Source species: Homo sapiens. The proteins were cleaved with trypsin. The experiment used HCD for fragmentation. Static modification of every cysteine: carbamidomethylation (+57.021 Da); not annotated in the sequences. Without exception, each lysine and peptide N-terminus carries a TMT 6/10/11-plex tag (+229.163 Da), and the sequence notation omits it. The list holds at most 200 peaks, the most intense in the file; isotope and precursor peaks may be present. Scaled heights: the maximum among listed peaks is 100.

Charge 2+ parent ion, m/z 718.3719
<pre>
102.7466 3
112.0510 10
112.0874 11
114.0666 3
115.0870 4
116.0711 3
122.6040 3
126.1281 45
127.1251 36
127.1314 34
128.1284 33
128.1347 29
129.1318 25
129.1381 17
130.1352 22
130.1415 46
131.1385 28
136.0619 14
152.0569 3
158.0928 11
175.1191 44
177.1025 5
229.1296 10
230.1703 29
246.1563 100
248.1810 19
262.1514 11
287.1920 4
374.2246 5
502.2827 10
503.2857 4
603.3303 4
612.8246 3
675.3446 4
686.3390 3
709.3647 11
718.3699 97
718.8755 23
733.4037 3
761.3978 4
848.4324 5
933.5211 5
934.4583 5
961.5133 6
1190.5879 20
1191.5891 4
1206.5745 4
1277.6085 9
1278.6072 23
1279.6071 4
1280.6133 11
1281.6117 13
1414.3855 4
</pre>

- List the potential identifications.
  GSQTGTSIGGDAR
Probability: 99%

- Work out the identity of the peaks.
  246.16 -> y2 | 718.37 -> p^2+ | 130.14 -> tag reporter | 126.13 -> tag reporter | 175.12 -> y1 | 127.13 -> tag reporter | 127.13 -> tag reporter | 128.13 -> tag reporter | 230.17 -> whole tag | 128.13 -> tag reporter | 131.14 -> tag reporter | 129.13 -> tag reporter | 718.88 -> p^2+ isotope | 130.14 -> tag reporter | 1190.59 -> b11 | 129.14 -> tag reporter | 158.09 -> y1-17 | 709.36 -> p-18^2+ | 112.09 -> R-17 immonium | 502.28 -> b3 | 229.13 -> y2-17 | 961.51 -> b8 | 848.43 -> b7 | 374.22 -> b2 | 933.52 -> a8 | 934.46 -> y10 | 603.33 -> b4 | 287.19 -> b1 | 1191.59 -> b11 isotope | 503.29 -> b3 isotope | 761.40 -> b6 | 675.34 -> y7 | 733.40 -> a6

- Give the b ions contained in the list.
  b1, b2, b3, b4, b6, b7, b8 and b11.

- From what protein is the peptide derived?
  Synemin (SYNM, O15061), residues 383 to 395.